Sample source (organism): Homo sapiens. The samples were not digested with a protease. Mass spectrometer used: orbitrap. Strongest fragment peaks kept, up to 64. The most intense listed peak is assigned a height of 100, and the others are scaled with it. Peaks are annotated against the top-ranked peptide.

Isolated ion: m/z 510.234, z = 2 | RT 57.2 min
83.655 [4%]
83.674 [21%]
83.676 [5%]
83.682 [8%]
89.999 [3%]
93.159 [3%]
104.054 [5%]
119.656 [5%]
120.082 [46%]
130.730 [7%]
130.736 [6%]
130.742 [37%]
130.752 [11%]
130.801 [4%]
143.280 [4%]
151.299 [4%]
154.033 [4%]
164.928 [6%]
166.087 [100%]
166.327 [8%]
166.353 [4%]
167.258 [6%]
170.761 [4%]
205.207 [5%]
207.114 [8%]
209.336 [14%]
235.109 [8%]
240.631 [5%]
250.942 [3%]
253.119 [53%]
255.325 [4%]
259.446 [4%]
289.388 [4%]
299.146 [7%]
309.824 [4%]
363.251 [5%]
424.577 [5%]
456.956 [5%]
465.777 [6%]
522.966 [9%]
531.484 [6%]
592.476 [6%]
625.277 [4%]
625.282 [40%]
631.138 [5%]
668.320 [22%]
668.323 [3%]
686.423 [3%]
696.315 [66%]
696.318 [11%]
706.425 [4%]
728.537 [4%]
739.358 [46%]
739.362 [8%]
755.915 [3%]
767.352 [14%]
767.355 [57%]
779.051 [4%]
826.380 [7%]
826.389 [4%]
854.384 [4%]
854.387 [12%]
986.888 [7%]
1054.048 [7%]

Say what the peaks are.
y1 at 166.087 | y2 at 253.119 | b5 at 625.277 | b6 at 696.315 | b7 at 767.352 | b8 at 854.384 | y2-H2O at 235.109 | a6 at 668.320 | a7 at 739.358 | a8 at 826.389 | M immonium at 104.054 | F immonium at 120.082

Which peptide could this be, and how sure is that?
  RYSSMAASF 99%

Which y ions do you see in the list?
y1 and y2.

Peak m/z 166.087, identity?
m/z 166.087, ion y1, the last residue (F), charge 1+.

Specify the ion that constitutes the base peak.
The ion y1 gives the peak at m/z 166.087; it corresponds to the last residue (F), charge 1+.

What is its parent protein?
PDZK1-interacting protein 1 (PDZK1IP1, Q13113), residues 82 to 90.